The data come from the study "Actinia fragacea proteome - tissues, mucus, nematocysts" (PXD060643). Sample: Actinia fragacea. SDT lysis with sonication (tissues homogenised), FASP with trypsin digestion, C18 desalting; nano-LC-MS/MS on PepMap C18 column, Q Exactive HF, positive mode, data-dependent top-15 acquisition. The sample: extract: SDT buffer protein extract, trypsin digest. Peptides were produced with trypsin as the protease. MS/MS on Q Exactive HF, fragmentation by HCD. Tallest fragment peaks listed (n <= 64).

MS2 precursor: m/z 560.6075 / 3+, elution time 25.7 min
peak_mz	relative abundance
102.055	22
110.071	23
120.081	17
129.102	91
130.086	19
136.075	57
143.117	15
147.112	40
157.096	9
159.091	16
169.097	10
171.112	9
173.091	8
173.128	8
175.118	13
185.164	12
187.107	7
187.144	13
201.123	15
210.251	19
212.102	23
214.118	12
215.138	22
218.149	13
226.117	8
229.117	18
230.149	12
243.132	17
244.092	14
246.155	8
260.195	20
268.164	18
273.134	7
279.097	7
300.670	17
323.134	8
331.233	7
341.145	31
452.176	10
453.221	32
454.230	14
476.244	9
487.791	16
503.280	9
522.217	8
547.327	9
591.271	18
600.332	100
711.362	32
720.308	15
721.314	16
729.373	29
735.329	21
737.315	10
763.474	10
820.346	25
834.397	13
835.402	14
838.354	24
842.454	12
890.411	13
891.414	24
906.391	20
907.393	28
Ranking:
- YDKDASGTIEPNELK, probability 99%
Modified residues: none
Formula: C72H114N18O28
Mass error: -2.6 ppm
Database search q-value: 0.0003
Cleavage: one end was not made by the enzyme
Order taken from the database: Y1-D2, K3-D4, A5-T8, N12-E13
Ion assignments: 102.055 (imm E) | 129.102 (y1-18) | 130.086 (y1-17) | 136.075 (imm Y) | 147.112 (y1) | 260.195 (y2) | 279.097 (b2) | 300.670 (y5^2+) | 323.134 (int. EPN-18) | 341.145 (int. EPN) | 454.230 (int. IEPN) | 503.280 (y4) | 522.217 (b4) | 600.332 (y5) | 711.362 (y6-18) | 729.373 (y6) | 820.346 (b8-18) | 838.354 (b8) | 842.454 (y7)